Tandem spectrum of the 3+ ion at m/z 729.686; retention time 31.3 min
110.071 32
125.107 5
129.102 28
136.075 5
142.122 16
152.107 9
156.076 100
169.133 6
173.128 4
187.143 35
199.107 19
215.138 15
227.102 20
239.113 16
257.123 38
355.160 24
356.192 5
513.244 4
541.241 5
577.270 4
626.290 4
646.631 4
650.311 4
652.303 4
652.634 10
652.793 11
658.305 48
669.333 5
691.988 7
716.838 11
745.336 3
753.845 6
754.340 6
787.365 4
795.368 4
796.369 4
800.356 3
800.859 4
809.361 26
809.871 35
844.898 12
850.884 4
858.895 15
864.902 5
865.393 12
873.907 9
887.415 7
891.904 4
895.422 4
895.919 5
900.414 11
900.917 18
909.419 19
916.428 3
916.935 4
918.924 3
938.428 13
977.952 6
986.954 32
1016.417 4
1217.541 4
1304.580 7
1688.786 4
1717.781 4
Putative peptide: LTPEQWKSHRSYSCQVTH [0.99]
Calculated mass: 2186.0327 Da
What each peak is:
  110.071 Imm-H
  136.075 Imm-Y
  156.076 y1
  187.143 a2
  199.107 int(TP)
  215.138 b2
  227.102 int(PE)
  239.113 y2-H2O
  257.123 y2
  355.160 int(PEQ)
  356.192 y3
  541.241 int(PEQW)
  652.793 y11^2
  658.305 y16^3
  669.333 int(PEQWK)
  691.988 y17^3
  716.838 y12^2
  809.871 y13^2
  864.902 y14-H2O^2
  865.393 y14-NH3^2
  873.907 y14^2
  916.428 b15^2
  916.935 b15^2 iso1
  938.428 y15^2
  977.952 y16-H2O^2
  986.954 y16^2
  1217.541 y10
  1304.580 y11

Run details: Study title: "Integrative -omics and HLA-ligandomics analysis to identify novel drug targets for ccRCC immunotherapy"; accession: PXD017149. Sample from Homo sapiens. Recorded for this sample: material: tumor tissue; clinical group: clear cell renal cell carcinoma; extract: HLA class II peptides (Tü39 and L243 immunoprecipitation). Digestion: none; peptides measured without protease treatment. The instrument was LTQ Orbitrap, and the fragmentation method was HCD.